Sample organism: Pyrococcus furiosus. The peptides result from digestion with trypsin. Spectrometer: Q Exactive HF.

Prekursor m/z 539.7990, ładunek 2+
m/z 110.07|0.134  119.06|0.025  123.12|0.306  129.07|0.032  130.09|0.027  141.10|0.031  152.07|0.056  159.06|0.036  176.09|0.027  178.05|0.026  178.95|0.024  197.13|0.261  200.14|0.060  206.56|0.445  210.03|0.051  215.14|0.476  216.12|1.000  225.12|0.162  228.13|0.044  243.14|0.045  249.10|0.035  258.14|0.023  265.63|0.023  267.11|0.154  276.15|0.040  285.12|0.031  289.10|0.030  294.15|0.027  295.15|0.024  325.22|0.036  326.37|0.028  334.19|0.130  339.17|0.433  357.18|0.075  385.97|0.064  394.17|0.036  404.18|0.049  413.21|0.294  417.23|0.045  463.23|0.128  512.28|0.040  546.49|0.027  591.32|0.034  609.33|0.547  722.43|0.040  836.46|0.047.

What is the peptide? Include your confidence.
ELNLPVHEK 99%

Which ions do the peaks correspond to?
110.07 (imm. H), 130.09 (y1-NH3), 197.13 (internal PV), 200.14 (internal LN-CO), 215.14 (a2), 225.12 (b2-H2O), 228.13 (internal LN), 243.14 (b2), 249.10 (internal HE-H2O), 258.14 (y2-H2O), 267.11 (internal HE), 276.15 (y2), 334.19 (internal PVH), 339.17 (b3-H2O), 357.18 (b3), 413.21 (y3), 463.23 (internal PVHE), 512.28 (y4), 591.32 (y5-H2O), 609.33 (y5), 722.43 (y6), 836.46 (y7)